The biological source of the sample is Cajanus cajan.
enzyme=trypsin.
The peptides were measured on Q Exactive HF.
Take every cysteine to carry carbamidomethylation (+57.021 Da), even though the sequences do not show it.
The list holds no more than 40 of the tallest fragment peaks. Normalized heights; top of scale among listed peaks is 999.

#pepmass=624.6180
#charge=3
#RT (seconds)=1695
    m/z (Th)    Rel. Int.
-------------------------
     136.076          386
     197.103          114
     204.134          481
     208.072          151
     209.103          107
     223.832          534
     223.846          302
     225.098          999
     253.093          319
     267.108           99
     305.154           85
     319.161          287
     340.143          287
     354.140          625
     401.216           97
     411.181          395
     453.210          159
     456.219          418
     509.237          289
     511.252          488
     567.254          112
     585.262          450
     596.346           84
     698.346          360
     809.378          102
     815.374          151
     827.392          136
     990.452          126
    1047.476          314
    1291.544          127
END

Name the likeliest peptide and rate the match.
SHEVKDEGYEIEHDGK
Conf.: very strong

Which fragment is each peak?
136.076 is imm. Y, 197.103 is a2, 204.134 is y2, 225.098 is b2, 253.093 is int HD, 267.108 is int HE, 319.161 is y3, 354.140 is b3, 453.210 is b4, 456.219 is y4, 509.237 is int EIEH, 567.254 is y5-H2O, 585.262 is y5, 698.346 is y6, 809.378 is y7-H2O, 815.374 is y14-H2O++, 827.392 is y7, 990.452 is y8, 1047.476 is y9, 1291.544 is y11

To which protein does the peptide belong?
protein-serine/threonine phosphatase (KK1_030679, A0A151RYM1), residues 446 to 461.

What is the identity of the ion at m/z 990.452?
The m/z 990.452 peak is y8, meaning the last 8 residues (YEIEHDGK), charge 1+.

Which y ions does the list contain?
y2, y3, y4, y5, y6, y7, y8, y9 and y11.